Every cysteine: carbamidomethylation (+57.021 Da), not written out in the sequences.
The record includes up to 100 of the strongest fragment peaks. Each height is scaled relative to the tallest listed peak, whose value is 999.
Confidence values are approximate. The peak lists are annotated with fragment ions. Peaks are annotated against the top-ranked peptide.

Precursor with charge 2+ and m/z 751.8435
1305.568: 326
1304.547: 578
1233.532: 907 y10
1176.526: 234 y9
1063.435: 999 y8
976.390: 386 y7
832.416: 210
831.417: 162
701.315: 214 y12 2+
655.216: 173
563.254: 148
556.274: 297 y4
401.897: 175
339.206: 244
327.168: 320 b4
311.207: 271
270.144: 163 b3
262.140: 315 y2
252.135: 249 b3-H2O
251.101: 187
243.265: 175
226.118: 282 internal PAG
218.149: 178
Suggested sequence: TPAGLSSW(+31.99)DFFDK (confidence 0.85); else something else (confidence 0.15)
Elemental formula: C69H95N15O23
Monoisotopic mass: 1501.6725 Da
Intensity explained: 61%
Backbone bonds with an ion: 7 of 12

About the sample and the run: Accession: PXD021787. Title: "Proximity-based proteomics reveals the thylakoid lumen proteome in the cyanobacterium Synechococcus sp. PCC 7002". The study's record names Synechococcus sp. and Picosynechococcus sp. PCC 7002. APEX2 proximity labelling was used to map the thylakoid lumen proteome of the cyanobacterium Synechococcus sp. PCC 7002. Biotinylated proteins from cells expressing lumen-targeted PsbU-APEX2 were compared with those from cells expressing cytoplasmic GFP-APEX2 (two independent samples each) by label-free proteomics. Experimental condition: strain: PCC 7002; material: cells; medium: A+ medium, 37 °C, continuous light; treatment: biotin-phenol 2.5 mM 30 min then H2O2 10 mM 1 min (APEX2 labelling); extract: streptavidin enrichment of biotinylated proteins, on-bead trypsin digest. Digestion of the proteins employed trypsin. The data come from Q Exactive HF-X. These are deconvoluted peaks, so an ion of higher charge, the precursor included, can appear at its 1+ m/z.